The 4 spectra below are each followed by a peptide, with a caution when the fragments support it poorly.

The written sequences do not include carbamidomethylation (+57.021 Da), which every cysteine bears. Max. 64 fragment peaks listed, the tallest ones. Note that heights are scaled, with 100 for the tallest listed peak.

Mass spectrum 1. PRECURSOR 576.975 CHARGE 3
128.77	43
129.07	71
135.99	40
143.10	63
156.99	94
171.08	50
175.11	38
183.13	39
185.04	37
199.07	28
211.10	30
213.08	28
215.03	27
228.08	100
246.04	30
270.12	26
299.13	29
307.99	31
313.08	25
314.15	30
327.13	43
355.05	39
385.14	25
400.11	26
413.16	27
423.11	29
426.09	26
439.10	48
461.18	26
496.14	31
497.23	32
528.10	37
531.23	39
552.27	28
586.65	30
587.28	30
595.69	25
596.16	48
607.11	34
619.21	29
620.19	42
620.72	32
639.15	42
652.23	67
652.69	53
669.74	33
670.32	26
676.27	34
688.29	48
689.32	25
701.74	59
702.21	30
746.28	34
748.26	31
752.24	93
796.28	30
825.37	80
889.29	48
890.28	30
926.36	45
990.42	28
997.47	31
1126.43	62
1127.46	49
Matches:
1) GVAVVIEATHISM[+15.9949]VMR	fair
2) GVAVVIEATHISMVM[+15.9949]R	speculative
Too few site-determining ions to place the modification firmly.
Fragment assignments (first sequence): 129.07 a2 | 156.99 b2 | 175.11 y1 | 228.08 b3 | 270.12 b6++ | 299.13 a4 | 327.13 b4 | 426.09 b5 | 496.14 y8++ | 531.23 y9++ | 552.27 y4 | 587.28 y10-NH3++ or y10-H2O++ | 596.16 y10++ | 639.15 y5 | 652.23 y11++ | 701.74 y12++ | 752.24 y6 | 889.29 y7 | 890.28 y7 isotope | 990.42 y8

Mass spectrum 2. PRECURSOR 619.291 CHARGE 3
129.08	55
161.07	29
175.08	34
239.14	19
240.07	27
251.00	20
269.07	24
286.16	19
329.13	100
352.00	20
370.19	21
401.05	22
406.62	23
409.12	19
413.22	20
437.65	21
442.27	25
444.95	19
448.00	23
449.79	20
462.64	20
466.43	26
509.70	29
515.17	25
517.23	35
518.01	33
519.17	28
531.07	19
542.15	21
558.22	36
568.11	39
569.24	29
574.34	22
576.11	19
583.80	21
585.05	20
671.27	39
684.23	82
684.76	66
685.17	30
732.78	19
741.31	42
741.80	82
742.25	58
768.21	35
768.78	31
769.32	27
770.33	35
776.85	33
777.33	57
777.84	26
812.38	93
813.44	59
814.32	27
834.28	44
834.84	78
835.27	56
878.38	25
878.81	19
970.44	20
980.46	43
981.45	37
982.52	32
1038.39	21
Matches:
1) TSDANMTSQISYRPER	firm
Fragment assignments: 161.07 a2 | 175.08 y1 | 286.16 y2-H2O or b3-H2O | 401.05 y3 | 413.22 y10+++ | 568.11 y9++ | 684.23 y11++ | 741.80 y12++ | 776.85 y13++ or b14++ | 834.84 y14++ | 878.38 y15++

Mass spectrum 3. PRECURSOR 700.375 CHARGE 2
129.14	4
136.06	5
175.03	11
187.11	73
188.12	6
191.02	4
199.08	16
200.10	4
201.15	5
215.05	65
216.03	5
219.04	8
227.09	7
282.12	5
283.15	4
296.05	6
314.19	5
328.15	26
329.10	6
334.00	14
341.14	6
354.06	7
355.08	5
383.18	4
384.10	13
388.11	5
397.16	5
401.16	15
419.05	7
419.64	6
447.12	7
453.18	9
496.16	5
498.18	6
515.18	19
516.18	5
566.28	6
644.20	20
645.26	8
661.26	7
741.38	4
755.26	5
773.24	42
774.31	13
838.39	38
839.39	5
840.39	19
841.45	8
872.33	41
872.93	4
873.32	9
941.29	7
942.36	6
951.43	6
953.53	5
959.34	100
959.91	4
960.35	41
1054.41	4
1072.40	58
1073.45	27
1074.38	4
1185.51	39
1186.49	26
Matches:
1) TILLSVEENPER	firm
Fragment assignments: 175.03 y1 | 187.11 a2 | 215.05 b2 | 328.15 b3 | 383.18 y3-H2O | 384.10 y3-NH3 | 401.16 y3 | 498.18 y4-NH3 | 515.18 y4 | 516.18 y4 isotope | 644.20 y5 | 645.26 y5 isotope | 755.26 y6-H2O | 773.24 y6 | 774.31 y6 isotope | 872.33 y7 | 941.29 y8-H2O | 959.34 y8 | 1054.41 y9-H2O | 1072.40 y9 | 1073.45 y9 isotope | 1185.51 y10 | 1186.49 y10 isotope

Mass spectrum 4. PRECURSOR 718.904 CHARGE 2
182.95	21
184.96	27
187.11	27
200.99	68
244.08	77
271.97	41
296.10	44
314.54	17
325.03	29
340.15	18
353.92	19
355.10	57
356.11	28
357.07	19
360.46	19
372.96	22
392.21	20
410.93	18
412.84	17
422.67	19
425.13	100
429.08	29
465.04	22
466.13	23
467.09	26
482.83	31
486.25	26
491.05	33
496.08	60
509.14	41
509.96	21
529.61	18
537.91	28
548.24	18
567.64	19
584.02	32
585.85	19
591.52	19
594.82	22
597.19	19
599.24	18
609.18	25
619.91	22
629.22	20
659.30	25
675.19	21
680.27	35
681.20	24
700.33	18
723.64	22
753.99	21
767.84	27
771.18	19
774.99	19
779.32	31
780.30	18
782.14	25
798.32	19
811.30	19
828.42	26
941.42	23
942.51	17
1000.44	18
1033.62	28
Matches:
1) [-17.0265]-QIAEAIQTILEPK	firm
Fragment assignments: 244.08 y2 | 296.10 b3 | 355.10 y3-H2O | 425.13 b4 | 486.25 y4 | 496.08 b5 | 599.24 y5 | 609.18 b6 | 700.33 y6 | 828.42 y7 | 941.42 y8 | 942.51 y8 isotope

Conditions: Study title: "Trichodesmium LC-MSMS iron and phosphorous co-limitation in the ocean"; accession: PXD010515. Biological source: Trichodesmium erythraeum IMS101. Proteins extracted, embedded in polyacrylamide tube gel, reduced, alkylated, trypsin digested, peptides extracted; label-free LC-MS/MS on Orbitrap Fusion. Sample details: strain: IMS101. For digestion, trypsin was used. The measurements were made on Orbitrap Fusion. Low-resolution MS/MS; allow 0.5 m/z on fragment masses.